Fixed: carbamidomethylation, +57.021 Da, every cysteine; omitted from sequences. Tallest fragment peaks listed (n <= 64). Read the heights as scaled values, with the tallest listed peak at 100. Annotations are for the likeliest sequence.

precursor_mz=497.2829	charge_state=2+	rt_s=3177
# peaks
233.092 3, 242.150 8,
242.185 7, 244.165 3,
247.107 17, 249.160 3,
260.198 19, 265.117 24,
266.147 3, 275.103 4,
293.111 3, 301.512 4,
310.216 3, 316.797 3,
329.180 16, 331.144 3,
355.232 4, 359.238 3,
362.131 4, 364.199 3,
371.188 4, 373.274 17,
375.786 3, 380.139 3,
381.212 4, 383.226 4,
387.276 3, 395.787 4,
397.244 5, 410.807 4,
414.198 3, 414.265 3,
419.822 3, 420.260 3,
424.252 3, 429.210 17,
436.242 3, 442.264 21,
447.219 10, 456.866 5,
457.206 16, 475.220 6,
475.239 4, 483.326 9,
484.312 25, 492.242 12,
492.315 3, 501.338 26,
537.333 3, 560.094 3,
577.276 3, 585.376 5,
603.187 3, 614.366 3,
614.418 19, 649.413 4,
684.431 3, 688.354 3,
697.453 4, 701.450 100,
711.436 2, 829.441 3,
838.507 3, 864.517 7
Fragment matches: 260.198 = y2, 373.274 = y3, 501.338 = y4, 614.418 = y5, 701.450 = y6, 864.517 = y7, 293.111 = b2, 380.139 = b3, 242.185 = y2-18, 483.326 = y4-18, 484.312 = y4-17, 684.431 = y6-17, 424.252 = y7-17(2+), 275.103 = b2-18, 362.131 = b3-18, 475.220 = b4-18, 829.441 = b7-18, 265.117 = a2, 242.150 = LQ internal, 329.180 = SLQ internal, 355.232 = LQI internal, 442.264 = SLQI internal, 492.242 = YSLQ internal
Best match: EYSLQILK
Confidence in the match: near certain
Chemical formula: C46H76N10O14 | Share of listed intensity explained: 65% | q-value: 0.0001 | Protein match: Serine hydroxymethyltransferase, mitochondrial (SHMT2, Q3SZ20) | Residues: 349-356 | Measured neutral mass: 992.551 Da

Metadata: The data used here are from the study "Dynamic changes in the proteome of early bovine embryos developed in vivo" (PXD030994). Derived from Bos taurus. Enzyme: trypsin. Measurements were performed with timsTOF Pro as the instrument.